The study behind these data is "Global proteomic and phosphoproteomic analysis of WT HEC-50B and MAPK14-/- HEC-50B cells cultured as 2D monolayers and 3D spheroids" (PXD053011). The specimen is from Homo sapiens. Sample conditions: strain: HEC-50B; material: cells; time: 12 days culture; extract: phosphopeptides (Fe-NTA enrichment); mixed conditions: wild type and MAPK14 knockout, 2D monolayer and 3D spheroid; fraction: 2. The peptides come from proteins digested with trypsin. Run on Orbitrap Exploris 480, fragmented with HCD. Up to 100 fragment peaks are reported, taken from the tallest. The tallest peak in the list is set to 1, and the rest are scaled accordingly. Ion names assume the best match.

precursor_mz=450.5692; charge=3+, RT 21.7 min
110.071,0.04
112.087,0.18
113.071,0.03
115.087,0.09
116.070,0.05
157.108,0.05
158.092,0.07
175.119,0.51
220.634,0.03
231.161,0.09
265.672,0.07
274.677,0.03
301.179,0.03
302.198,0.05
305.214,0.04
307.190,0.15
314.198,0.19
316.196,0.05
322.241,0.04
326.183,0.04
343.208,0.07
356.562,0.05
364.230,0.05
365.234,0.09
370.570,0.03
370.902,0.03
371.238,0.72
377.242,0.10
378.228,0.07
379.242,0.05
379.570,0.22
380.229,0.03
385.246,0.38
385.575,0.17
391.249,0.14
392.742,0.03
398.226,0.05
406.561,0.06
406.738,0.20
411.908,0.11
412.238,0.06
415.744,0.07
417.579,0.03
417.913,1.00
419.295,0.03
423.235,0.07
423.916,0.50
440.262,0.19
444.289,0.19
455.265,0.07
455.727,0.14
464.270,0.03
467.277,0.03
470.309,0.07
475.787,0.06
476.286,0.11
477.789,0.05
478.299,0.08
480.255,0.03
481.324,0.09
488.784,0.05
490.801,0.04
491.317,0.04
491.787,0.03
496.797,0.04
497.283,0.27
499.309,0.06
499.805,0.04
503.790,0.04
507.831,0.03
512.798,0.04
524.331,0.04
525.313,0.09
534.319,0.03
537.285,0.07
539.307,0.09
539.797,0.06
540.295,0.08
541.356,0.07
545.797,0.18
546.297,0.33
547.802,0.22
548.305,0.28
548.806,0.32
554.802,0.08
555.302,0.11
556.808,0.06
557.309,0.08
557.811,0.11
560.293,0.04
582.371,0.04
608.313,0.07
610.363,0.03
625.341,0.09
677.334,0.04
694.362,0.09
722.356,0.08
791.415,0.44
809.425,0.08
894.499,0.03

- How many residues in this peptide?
  It contains 9 residues.

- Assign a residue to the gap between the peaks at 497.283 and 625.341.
  The peaks are 128.058 apart, matching glutamine (Q) with residue mass 128.059.

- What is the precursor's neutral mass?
  Multiplying (m/z − 1.00728) by 3 gives a neutral mass of 1348.686 Da.

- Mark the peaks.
  112.087 -> imm(R-NH3) | 157.108 -> y1-H2O | 158.092 -> y1-NH3 | 175.119 -> y1 | 220.634 -> y4^2 | 231.161 -> b1^2 | 305.214 -> cleaved tag | 314.198 -> b3-H3PO4^2 | 326.183 -> y3-NH3 | 343.208 -> y3 | 378.228 -> b4-H3PO4^2 | 406.738 -> b5-H3PO4^2 | 417.913 -> prec-H3PO4^3 | 423.235 -> y4-NH3 | 440.262 -> y4 | 455.265 -> b6-H3PO4^2 | 455.727 -> b5^2 | 480.255 -> y5-NH3 | 497.283 -> y5 | 503.790 -> b7-H3PO4^2 | 539.307 -> b8-H3PO4^2 | 608.313 -> y6-NH3 | 625.341 -> y6 | 694.362 -> y7-H3PO4 | 791.415 -> y8-H3PO4

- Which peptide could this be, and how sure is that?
  [+304.2071]-RPS[+79.9663]QGPPAR [fairly confident, 90%]